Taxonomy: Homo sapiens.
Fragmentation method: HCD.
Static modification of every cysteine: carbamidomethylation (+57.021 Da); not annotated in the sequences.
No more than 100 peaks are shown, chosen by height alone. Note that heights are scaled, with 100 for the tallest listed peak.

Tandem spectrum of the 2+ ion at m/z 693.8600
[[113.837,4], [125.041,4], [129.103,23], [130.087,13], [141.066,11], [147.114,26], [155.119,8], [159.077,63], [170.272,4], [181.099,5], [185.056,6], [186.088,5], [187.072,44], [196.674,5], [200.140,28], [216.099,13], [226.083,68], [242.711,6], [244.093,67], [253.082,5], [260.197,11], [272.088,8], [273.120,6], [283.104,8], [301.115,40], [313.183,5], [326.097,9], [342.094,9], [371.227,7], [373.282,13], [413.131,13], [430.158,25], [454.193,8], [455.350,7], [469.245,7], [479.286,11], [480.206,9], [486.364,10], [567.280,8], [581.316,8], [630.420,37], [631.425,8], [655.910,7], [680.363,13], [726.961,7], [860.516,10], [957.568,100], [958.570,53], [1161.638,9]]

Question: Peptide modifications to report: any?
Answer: None.

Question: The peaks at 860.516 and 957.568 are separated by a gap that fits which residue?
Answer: The gap comes to 97.052. The residue that fits is proline (P), residue mass 97.053.

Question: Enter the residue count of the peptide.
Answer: The peptide has 13 residues.

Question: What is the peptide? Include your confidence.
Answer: {"DANEPTEGSILLK": "confident, 99%"}

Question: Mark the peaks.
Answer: 147.114 (y1), 260.197 (y2), 373.282 (y3), 486.364 (y4), 630.420 (y6), 860.516 (y8), 957.568 (y9), 479.286 (y9(2+)), 187.072 (b2), 301.115 (b3), 430.158 (b4), 129.103 (y1-H2O), 130.087 (y1-NH3), 371.227 (y7-H2O(2+)), 283.104 (b3-H2O), 413.131 (b4-NH3), 159.077 (a2), 273.120 (a3), 186.088 (internal AN), 216.099 (internal NE-CO), 226.083 (internal NE-H2O), 244.093 (internal NE), 631.425 (y6 isotope), 958.570 (y9 isotope)

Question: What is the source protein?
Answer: Sodium/hydrogen exchanger 9B2 (SLC9B2, Q86UD5), residues 41 to 53.

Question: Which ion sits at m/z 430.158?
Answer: At m/z 430.158: b4, corresponding to the first 4 residues (DANE), charge 1+.

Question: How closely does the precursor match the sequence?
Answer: Theoretical m/z 693.8592; mass error +1.2 ppm.